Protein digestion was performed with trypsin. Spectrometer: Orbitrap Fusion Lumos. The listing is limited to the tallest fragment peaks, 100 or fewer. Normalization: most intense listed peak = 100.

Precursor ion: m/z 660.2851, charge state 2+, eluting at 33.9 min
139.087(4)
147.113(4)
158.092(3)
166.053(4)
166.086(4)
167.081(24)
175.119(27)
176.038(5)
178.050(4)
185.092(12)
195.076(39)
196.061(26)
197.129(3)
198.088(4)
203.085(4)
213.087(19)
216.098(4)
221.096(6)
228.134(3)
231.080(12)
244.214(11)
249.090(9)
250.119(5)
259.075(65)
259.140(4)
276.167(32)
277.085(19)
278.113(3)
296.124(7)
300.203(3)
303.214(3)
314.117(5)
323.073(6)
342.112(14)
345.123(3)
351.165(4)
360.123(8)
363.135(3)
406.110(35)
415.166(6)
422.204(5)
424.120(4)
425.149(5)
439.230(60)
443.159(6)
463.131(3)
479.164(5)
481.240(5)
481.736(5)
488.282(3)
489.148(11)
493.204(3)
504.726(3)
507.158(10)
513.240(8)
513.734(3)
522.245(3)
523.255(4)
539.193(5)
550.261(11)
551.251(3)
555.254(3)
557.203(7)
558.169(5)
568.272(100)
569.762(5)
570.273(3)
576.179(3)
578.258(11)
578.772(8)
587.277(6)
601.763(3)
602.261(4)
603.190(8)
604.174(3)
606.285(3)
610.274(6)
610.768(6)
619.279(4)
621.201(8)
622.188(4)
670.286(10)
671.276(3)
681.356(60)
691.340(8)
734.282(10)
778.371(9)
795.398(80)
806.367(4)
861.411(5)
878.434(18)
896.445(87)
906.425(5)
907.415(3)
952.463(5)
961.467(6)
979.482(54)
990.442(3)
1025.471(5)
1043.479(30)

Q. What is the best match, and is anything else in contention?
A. EM(ox)M(ox)TNIEYTR
ID confidence: 0.99

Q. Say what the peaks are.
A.
568.272: y4+
896.445: y7+
795.398: y6+
259.075: b2-H2O+
439.230: y3+
681.356: y5+
979.482: y8-CH4SO+
406.110: b3-H2O+
276.167: y2+
1043.479: y8+
175.119: y1+
213.087: b2-CH4SO+
277.085: b2+
878.434: y7-H2O+
550.261: y4-H2O+
734.282: b6-H2O+
507.158: b4-H2O+
778.371: y6-NH3+
249.090: a2+
513.240: y8-H2O++
621.201: b5-H2O+
360.123: b3-CH4SO+
1025.471: y8-H2O+
422.204: y3-NH3+
259.140: y2-NH3+
424.120: b3+
216.098: int TN
198.088: int TN-H2O
622.188: b5-NH3+
363.135: int M(ox)TN
513.734: y8-NH3++
345.123: int M(ox)TN-H2O
551.251: y4-NH3+
158.092: y1-NH3+
228.134: int NI
522.245: y8++

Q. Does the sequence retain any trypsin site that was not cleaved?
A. There are none.

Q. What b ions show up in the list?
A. b2 and b3.

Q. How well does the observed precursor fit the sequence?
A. With a calculated m/z of 660.2839, the error comes to +1.7 ppm.

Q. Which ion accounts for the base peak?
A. The peak at m/z 568.272 belongs to y4+, i.e. the last 4 residues (EYTR), charge 1+.